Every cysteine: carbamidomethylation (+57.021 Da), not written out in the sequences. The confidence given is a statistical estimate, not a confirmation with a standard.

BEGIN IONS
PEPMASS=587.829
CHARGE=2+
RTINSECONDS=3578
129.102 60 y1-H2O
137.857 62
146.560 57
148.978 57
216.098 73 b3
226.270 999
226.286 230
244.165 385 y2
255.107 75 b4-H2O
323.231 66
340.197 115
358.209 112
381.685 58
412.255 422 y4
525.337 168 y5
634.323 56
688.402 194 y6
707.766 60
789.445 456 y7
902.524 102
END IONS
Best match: AGSGLTYIPAPK - very strong
Chemical formula: C54H87N13O16; Calculated monoisotopic mass: 1173.6394 Da; Share of listed intensity explained: 48%; Cleavages seen: 6 of 11; Order taken from the database: A1-S3, G4-L5, P9-A10, P11-K12

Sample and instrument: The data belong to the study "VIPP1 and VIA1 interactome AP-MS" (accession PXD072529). The study covers Synechocystis sp. PCC 6803 and Chlamydomonas reinhardtii. The sample: extract: co-immunoprecipitation eluate, in-gel trypsin digest. The peptides come from proteins digested with trypsin. Fragmentation = HCD.